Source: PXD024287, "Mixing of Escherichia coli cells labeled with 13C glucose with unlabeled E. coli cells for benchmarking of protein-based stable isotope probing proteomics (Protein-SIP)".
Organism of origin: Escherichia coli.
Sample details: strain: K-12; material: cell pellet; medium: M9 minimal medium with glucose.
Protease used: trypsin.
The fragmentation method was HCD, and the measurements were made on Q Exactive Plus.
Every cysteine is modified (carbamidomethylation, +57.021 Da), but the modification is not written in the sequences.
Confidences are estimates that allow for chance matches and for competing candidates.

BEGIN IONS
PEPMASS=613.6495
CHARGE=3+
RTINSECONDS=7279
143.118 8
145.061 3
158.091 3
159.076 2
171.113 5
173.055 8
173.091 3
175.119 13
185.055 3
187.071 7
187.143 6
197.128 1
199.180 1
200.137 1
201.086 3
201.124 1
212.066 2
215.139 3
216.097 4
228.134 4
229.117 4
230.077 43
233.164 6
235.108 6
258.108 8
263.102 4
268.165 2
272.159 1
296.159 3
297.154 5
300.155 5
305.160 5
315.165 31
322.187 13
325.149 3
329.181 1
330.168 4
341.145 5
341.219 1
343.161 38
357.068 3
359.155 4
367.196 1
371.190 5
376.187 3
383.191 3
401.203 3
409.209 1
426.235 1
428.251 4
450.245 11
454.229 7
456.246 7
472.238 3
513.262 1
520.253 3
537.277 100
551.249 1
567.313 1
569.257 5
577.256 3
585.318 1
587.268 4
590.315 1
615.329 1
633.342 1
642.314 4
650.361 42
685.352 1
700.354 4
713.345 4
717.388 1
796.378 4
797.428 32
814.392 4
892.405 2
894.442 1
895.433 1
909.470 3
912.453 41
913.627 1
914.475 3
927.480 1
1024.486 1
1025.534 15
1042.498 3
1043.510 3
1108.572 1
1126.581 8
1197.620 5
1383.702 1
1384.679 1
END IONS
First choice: DGGIIGEATLDFISQFR
Estimated confidence: confident
Formula: C82H127N21O27
Share of listed intensity explained: 87%
Backbone bonds with an ion: 15 of 16
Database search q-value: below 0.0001
Protein: Glycerol-3-phosphate regulon repressor (glpR, P0ACL0)
Protein's organism: Escherichia coli
Residues the ladder does not order: D1-G2
Peak identities: {"143.12": "int. GI-CO", "145.06": "a2", "158.09": "y1-NH3", "159.08": "int. GE-CO", "171.11": "int. GI", "173.06": "b2", "173.09": "int. AT", "175.12": "y1", "187.07": "int. GE", "187.14": "int. TL-CO", "197.13": "int. TL-H2O", "201.09": "int. EA", "201.12": "int. IS", "212.07": "b3-H2O", "215.14": "int. TL", "216.10": "int. SQ", "228.13": "int. GGI", "229.12": "int. LD", "230.08": "b3", "235.11": "int. DF-CO", "258.11": "int. GEA", "263.10": "int. DF", "300.16": "int. IGE", "305.16": "y2-NH3", "315.17": "a4", "322.19": "y2", "325.15": "b4-H2O", "329.18": "int. ISQ", "330.17": "int. TLD", "341.22": "int. GGII", "343.16": "b4", "359.16": "int. GEAT", "371.19": "int. IGEA", "376.19": "int. LDF", "401.20": "int. ATLD", "428.25": "a5", "450.25": "y3", "456.25": "b5", "513.26": "b6", "520.25": "y4-NH3", "537.28": "y4", "590.32": "y10-H2O^2", "642.31": "b7", "650.36": "y5", "685.35": "a8", "713.35": "b8", "796.38": "b9-H2O", "797.43": "y6", "814.39": "b9", "894.44": "y7-H2O", "895.43": "y7-NH3", "909.47": "b10-H2O", "912.45": "y7", "927.48": "b10", "1024.49": "b11-H2O", "1025.53": "y8", "1042.50": "b11", "1043.51": "b11+i", "1108.57": "y9-H2O", "1126.58": "y9", "1197.62": "y10"}